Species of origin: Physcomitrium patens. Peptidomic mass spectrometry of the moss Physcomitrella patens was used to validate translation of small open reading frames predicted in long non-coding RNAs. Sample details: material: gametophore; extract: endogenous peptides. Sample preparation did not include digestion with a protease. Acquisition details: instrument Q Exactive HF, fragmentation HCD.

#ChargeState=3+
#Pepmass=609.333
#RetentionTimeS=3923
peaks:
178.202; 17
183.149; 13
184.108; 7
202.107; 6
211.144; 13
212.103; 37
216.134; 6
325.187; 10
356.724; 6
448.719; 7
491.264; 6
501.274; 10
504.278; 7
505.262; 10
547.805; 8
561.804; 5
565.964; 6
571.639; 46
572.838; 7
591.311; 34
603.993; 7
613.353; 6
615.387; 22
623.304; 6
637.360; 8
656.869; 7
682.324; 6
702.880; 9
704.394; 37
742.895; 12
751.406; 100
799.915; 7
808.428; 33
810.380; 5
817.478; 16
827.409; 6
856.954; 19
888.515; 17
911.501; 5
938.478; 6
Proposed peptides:
- LPNPMEAGKALISKVSGN, 75%
- LPNPMEAGKALLSKVSGN, 20%
Neutral mass: 1824.977 Da
Labelled peaks (first sequence): 504.278 = y5+ | 591.311 = y6+ +S | 704.394 = y7+ +I | 817.478 = y8+ +L | 888.515 = y9+ +A | 572.838 = y12++ +AGK | 637.360 = y13++ +E | 702.880 = y14++ +M | 751.406 = y15++ +P | 501.274 = y15+++ | 808.428 = y16++ +N | 856.954 = y17++ +P | 571.639 = y17+++ | 211.144 = b2+ +LP | 325.187 = b3+ +N | 682.324 = b6+ +PME | 810.380 = b8+ +AG | 938.478 = b9+ +K | 505.262 = b10++ +A | 561.804 = b11++ +L | 742.895 = y15-NH3++ | 799.915 = y16-NH3++ | 183.149 = a2+ | 184.108 = PN-CO internal | 212.103 = PN internal | 216.134 = SK internal